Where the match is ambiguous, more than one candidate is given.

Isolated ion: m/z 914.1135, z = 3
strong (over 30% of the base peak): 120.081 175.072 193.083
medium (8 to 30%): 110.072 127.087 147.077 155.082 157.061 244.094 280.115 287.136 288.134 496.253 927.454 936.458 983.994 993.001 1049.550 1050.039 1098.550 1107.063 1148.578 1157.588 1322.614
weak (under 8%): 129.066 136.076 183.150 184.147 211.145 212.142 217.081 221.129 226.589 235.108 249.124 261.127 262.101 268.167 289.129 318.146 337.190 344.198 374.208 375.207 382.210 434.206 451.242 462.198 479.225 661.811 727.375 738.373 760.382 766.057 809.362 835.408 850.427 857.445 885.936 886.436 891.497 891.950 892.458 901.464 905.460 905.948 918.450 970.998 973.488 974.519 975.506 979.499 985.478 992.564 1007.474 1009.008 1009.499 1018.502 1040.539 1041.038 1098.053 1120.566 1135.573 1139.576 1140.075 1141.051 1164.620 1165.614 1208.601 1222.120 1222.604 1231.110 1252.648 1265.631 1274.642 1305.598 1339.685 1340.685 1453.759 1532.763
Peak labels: 193.083 is y2+ +SS; 280.115 is y3+ +S; 155.082 is b2+ +GP; 268.167 is b3+ +L; 382.210 is b4+ +N; 496.253 is b5+ +N; 1007.474 is b9+; 1120.566 is b10+ +L; 1322.614 is b12+ +SD; 661.811 is b12++; 1532.763 is b14+ +PL; 835.408 is b15++ +H; 885.936 is b16++ +T; 936.458 is b17++ +T; 993.001 is b18++ +I; 1049.550 is b19++ +I; 1107.063 is b20++ +D; 1157.588 is b21++ +T; 1231.110 is b22++ +F; 1274.642 is b23++ +S; 175.072 is y2-H2O+; 262.101 is y3-H2O+; 479.225 is b5-NH3+; 1305.598 is b12-NH3+; 927.454 is b17-H2O++; 983.994 is b18-H2O++; 1040.539 is b19-H2O++; 1041.038 is b19-NH3++; 1098.053 is b20-H2O++; 1098.550 is b20-NH3++; 1148.578 is b21-H2O++; 1222.120 is b22-H2O++; 1222.604 is b22-NH3++; 1265.631 is b23-H2O++; 127.087 is a2+; 183.150 is internal PL-CO; 211.145 is internal PL; 217.081 is internal DT; 221.129 is internal TF-CO; 235.108 is internal FS; 249.124 is internal TF; 110.072 is immonium H; 120.081 is immonium F; 886.436 is b16++ M+1
First choice: GPLNNW[Oxidation]ATHLSDPLHTTIIDTFSSS (prob. 0.65)

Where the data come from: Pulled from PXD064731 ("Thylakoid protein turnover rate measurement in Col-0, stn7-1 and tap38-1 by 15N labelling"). The sample is from Arabidopsis thaliana. Conditions of this sample: strain: Col-0; genotype: wild type; treatment: 15N metabolic labelling. Proteins were proteolysed with trypsin. The mass spectrometer used was Orbitrap Exploris 240, with HCD as the fragmentation method.